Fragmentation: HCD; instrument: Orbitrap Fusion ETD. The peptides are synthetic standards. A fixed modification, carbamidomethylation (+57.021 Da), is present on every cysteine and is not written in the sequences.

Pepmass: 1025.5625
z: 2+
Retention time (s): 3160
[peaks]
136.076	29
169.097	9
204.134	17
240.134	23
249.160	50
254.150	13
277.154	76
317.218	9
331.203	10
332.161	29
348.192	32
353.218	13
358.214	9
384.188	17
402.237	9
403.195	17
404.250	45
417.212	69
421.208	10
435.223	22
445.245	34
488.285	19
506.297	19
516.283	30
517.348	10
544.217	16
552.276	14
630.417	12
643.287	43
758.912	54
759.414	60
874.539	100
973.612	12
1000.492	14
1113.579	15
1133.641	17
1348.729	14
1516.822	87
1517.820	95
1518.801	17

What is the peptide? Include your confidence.
  YLASVPASQCVPFLISLGK 0.90

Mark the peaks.
874.54 = y8, 1517.82 = y14 M+1, 1516.82 = y14, 277.15 = b2, 417.21 = b4-H2O, 759.41 = y14(2+) M+1, 758.91 = y14(2+), 249.16 = a2, 404.25 = y4, 643.29 = internal-PASQCV, 348.19 = b3, 516.28 = b5-H2O, 136.08 = imm(Y), 435.22 = b4, 204.13 = y2, 384.19 = internal-PASQ, 1518.80 = y14 M+2, 1133.64 = y10, 544.22 = internal-PASQC, 1348.73 = y12, 973.61 = y9, 630.42 = y6, 358.21 = internal-PFL, 317.22 = y3, 169.10 = internal-PA

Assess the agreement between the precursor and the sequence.
Calculated m/z: 1025.5557; error: +6.6 ppm.

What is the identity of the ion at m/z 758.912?
mz=758.912; ion=y14(2+); description=the last 14 residues (PASQCVPFLISLGK), charge 2+